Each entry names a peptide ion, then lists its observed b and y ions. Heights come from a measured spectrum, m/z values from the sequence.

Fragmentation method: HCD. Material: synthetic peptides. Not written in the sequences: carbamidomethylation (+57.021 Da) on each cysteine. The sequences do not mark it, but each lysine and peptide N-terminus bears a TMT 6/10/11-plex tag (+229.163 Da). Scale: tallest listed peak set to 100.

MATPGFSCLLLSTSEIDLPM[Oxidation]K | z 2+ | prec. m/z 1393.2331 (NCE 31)
361.211 20 b1
376.276 20 y1
432.248 32 b2
523.311 2 y2
533.295 100 b3
620.364 91 y3
687.370 8 b5
733.448 55 y4
834.438 24 b6
848.475 17 y5
921.470 11 b7
961.559 9 y6
1081.501 10 b8
1090.602 4 y7
1177.634 9 y8
1194.585 17 b9
1278.681 8 y9
1307.669 26 b10
1365.713 20 y10
1420.753 25 b11
1478.797 11 y11
1507.785 9 b12
1608.833 3 b13
1695.865 3 b14
1704.965 2 y13
1824.907 3 b15
1937.991 2 b16

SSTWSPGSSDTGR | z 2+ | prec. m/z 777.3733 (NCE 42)
175.119 39 y1
232.140 7 y2
317.202 24 b1
333.188 100 y3
404.234 22 b2
448.215 3 y4
505.282 38 b3
535.247 4 y5
679.301 6 y7
691.361 21 b4
776.353 23 y8
778.393 28 b5
863.385 11 y9
932.468 4 b7
1019.500 4 b8
1049.465 8 y10
1150.512 3 y11
1221.558 4 b10
1237.544 4 y12

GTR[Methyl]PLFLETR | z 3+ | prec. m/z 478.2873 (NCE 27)
175.119 44 y1
276.167 100 y2
279.682 35 b3^2
333.184 1 y5^2
384.750 2 b5^2
388.239 100 b2
405.209 11 y3
438.253 5 y7^2
458.284 65 b6^2
514.826 8 b7^2
518.293 16 y4
558.356 4 b3
579.348 99 b8^2
629.871 8 b9^2
665.362 14 y5
875.499 11 y7

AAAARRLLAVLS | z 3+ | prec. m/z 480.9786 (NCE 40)
106.050 14 y1
219.134 11 y2
413.764 14 b6^2
470.306 8 b7^2
526.848 32 b8^2
562.367 100 b9^2
611.901 32 b10^2
668.443 2 b11^2
1123.726 2 b9

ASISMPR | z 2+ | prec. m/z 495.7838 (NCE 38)
175.119 35 y1
272.172 26 y2
301.207 20 b1
388.239 21 b2
403.212 6 y3
490.244 11 y4
501.323 32 b3
588.355 100 b4
603.328 5 y5
690.360 22 y6
719.396 38 b5

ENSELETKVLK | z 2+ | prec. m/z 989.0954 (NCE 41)
359.213 84 b1
376.276 100 y1
473.256 29 b2
489.360 54 y2
560.288 18 b3
588.428 43 y3
689.330 61 b4
695.385 38 b8^2
744.919 19 b9^2
802.414 38 b5
809.993 14 y10^2
931.457 56 b6
945.686 16 y4
1032.505 16 b7
1046.734 21 y5
1288.860 16 y7
1389.763 27 b8
1488.831 22 b9

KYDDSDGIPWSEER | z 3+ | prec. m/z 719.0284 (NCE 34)
175.119 34 y1
294.218 7 b1^2
304.162 40 y2
375.749 4 b2^2
402.188 23 y6^2
433.204 3 y3
433.263 60 b3^2
490.776 78 b4^2
520.236 15 y4
534.292 7 b5^2
587.428 4 b1
591.806 82 b6^2
620.317 100 b7^2
676.859 63 b8^2
706.315 16 y5
725.385 6 b9^2
803.368 68 y6
818.425 1 b10^2
861.941 2 b11^2
865.518 2 b3
916.452 2 y7
926.462 3 b12^2
973.474 27 y8
980.545 3 b4
990.983 5 b13^2
1088.501 2 y9
1175.533 11 y10
1182.604 3 b6
1239.626 8 b7
1290.560 5 y11
1352.710 5 b8

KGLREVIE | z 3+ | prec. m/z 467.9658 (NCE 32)
148.060 100 y1
261.145 41 y2
294.218 25 b1^2
322.728 9 b2^2
379.270 19 b3^2
457.321 9 b4^2
521.842 38 b5^2
571.377 78 b6^2
627.919 44 b7^2
815.462 19 y7